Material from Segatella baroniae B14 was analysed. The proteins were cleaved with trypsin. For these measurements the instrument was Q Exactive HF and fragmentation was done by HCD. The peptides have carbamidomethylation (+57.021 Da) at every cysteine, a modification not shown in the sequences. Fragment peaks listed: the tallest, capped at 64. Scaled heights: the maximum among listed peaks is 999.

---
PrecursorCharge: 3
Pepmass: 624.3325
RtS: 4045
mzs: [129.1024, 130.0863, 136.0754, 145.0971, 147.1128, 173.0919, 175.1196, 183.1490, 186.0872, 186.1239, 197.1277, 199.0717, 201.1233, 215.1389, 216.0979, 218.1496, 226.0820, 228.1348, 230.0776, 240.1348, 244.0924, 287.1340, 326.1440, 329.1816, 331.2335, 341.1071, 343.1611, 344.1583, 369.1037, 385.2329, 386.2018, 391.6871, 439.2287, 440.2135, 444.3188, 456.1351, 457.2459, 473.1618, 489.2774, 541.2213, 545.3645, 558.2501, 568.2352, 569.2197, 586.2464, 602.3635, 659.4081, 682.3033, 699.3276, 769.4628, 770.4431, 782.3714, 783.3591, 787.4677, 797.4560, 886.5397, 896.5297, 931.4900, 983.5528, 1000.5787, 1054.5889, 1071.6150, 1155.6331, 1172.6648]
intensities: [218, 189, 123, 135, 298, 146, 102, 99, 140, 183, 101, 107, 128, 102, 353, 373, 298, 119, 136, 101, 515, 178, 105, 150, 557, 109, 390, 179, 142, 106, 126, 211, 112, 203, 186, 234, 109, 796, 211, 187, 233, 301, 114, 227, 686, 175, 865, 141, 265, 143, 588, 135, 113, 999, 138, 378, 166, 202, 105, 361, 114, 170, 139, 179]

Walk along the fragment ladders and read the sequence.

With a charge of 3+, the precursor at m/z 624.3325 amounts to 1869.976 Da as a neutral molecule.

The y series is read from the C-terminus and starts from water plus a proton (19.018):
y1 147.1128: +128.0950 = K
y2 218.1496: +71.0368 = A
y3 331.2335: +113.0839 = L/I
y4 444.3188: +113.0853 = L/I
y5 545.3645: +101.0457 = T
y6 659.4081: +114.0436 = N
y7 787.4677: +128.0596 = Q
y8 886.5397: +99.0720 = V
y9 1000.5787: +114.0390 = N
y10 1071.6150: +71.0363 = A
y11 1172.6648: +101.0498 = T
What is left from the last y ion to MH+: 698.32 = a gap of unknown composition

b series read N-terminus first; origin at a proton (1.007):
b2 244.0924: +243.0851 = a gap, perhaps D + Q, or E + N, or G + W
b4 473.1618: +229.0694 = a gap, perhaps D + N
b5 586.2464: +113.0846 = L/I
b6 699.3276: +113.0812 = L/I

Combined: (243.0851 Da)(229.0694 Da)LLTANVQNTLLAK. These steps give only the mass of each gap. Any L could be I.

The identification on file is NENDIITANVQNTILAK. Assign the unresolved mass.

Gap 243.0851 -> NE (243.086)
Gap 229.0694 -> ND (229.070)
Its calculated mass is 1869.980 Da, and the precursor gives 1869.976.

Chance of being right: 99%
Fragment matches: 129.1024 = y1-18 | 130.0863 = y1-17 | 145.0971 = TA-28 internal | 147.1128 = y1 | 173.0919 = TA internal | 186.0872 = AN internal | 197.1277 = IT-18 internal | 201.1233 = y2-17 | 215.1389 = IT internal | 216.0979 = a2 | 218.1496 = y2 | 226.0820 = b2-18 | 228.1348 = VQ internal | 230.0776 = ND internal | 244.0924 = b2 | 287.1340 = TAN internal | 326.1440 = QNT-18 internal | 329.1816 = NTI internal | 331.2335 = y3 | 341.1071 = b3-17 | 343.1611 = NDI internal | 344.1583 = QNT internal | 385.2329 = y7-18^2+ | 386.2018 = TANV internal | 444.3188 = y4 | 456.1351 = b4-17 | 473.1618 = b4 | 545.3645 = y5 | 558.2501 = a5 | 568.2352 = b5-18 | 569.2197 = b5-17 | 586.2464 = b5 | 659.4081 = y6 | 682.3033 = b6-17 | 699.3276 = b6 | 769.4628 = y7-18 | 770.4431 = y7-17 | 782.3714 = b7-18 | 783.3591 = b7-17 | 787.4677 = y7 | 886.5397 = y8 | 983.5528 = y9-17 | 1000.5787 = y9 | 1054.5889 = y10-17 | 1071.6150 = y10 | 1155.6331 = y11-17 | 1172.6648 = y11